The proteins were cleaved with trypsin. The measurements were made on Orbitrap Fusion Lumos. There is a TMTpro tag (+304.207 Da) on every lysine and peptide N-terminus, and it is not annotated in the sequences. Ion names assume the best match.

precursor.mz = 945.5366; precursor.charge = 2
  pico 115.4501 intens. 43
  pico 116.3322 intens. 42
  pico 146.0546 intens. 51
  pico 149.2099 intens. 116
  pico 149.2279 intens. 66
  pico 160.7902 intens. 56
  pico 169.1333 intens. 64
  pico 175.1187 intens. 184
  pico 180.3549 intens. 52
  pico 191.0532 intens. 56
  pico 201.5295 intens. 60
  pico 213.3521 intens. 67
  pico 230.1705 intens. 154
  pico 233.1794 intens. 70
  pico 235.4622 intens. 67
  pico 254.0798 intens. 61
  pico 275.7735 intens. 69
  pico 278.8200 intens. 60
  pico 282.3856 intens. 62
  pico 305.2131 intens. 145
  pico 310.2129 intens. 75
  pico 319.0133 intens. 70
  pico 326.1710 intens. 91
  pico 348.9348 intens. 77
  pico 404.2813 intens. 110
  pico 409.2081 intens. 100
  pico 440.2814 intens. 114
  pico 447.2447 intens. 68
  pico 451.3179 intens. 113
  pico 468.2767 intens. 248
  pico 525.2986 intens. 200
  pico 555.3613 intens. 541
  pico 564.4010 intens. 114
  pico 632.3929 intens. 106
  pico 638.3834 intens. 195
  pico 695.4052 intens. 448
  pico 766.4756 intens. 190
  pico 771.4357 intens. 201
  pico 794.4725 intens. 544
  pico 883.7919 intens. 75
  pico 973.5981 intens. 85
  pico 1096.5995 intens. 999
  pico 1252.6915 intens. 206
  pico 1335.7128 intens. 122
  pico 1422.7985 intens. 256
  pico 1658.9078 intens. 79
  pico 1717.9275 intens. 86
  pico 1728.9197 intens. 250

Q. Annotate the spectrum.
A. 175.1187 -> y1, 305.2131 -> intact tag, 310.2129 -> internal PIV, 326.1710 -> internal PVE, 440.2814 -> a1, 468.2767 -> b1, 525.2986 -> b2, 555.3613 -> y5, 638.3834 -> b3, 695.4052 -> b4, 766.4756 -> a5, 771.4357 -> y7, 794.4725 -> b5, 1096.5995 -> y10, 1252.6915 -> y12, 1335.7128 -> b10, 1422.7985 -> y14

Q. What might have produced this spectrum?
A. YGLGVPVESEPIVAR
P(correct): 0.99

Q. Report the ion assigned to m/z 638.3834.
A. The peak at m/z 638.3834 belongs to b3, i.e. the first 3 residues (YGL), charge 1+.

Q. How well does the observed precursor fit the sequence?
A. Theoretical m/z 945.5364; mass error +0.2 ppm.

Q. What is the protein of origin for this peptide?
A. Titin (Ttn, A2ASS6), residues 31009 to 31023.

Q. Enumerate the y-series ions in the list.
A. y1, y5, y7, y10, y12 and y14.